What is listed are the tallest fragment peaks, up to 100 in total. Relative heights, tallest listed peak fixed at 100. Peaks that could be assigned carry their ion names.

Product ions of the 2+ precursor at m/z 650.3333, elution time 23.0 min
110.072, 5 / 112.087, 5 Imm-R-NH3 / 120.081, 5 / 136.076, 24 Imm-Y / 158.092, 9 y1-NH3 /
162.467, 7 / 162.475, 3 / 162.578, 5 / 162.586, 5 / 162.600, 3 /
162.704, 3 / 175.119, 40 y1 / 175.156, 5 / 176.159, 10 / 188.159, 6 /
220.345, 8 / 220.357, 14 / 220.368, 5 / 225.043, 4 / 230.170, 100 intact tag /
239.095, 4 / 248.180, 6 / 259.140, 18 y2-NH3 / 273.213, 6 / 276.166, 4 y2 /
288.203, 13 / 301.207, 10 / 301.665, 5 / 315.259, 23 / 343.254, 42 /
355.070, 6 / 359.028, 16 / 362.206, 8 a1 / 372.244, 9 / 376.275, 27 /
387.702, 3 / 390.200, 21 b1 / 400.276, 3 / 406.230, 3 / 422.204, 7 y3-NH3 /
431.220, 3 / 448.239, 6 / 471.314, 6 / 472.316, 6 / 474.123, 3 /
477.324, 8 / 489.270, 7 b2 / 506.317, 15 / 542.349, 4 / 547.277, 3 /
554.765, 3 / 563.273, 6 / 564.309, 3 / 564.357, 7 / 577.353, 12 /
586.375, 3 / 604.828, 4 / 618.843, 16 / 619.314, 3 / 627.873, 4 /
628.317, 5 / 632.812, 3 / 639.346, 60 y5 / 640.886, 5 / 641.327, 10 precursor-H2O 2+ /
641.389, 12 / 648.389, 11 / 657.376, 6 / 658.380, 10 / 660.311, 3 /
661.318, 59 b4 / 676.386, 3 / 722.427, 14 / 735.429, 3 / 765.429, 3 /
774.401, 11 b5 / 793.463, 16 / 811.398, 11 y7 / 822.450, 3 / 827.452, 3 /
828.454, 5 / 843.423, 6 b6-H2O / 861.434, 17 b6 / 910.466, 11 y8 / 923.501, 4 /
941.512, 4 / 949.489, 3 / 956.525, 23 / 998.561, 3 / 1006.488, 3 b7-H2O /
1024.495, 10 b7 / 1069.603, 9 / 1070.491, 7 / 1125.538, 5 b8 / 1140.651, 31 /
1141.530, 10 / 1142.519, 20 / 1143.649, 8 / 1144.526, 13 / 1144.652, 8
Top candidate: (tmt)-C(cam)VGDLSYTR [secure]
PTMs: a TMT 6/10/11-plex tag on the N-terminus and carbamidomethylation on C1
Precursor error: +2.2 ppm
Matched intensity: 41%
Bonds covered: 7 of 8
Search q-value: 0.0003
Protein match: histidine kinase (DQK91_03305, A0A6P1ZMQ7)
Position in protein: 141-149
Organism: Oceanidesulfovibrio marinus
Precursor neutral mass: 1298.652 Da
Stretches of unproven order: G3-D4

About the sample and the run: Biological source: Oceanidesulfovibrio marinus. Sample conditions: run type: fraction series; strain: CS1; material: cells. Protease: trypsin. Note that the data were acquired on Q Exactive Plus with HCD fragmentation.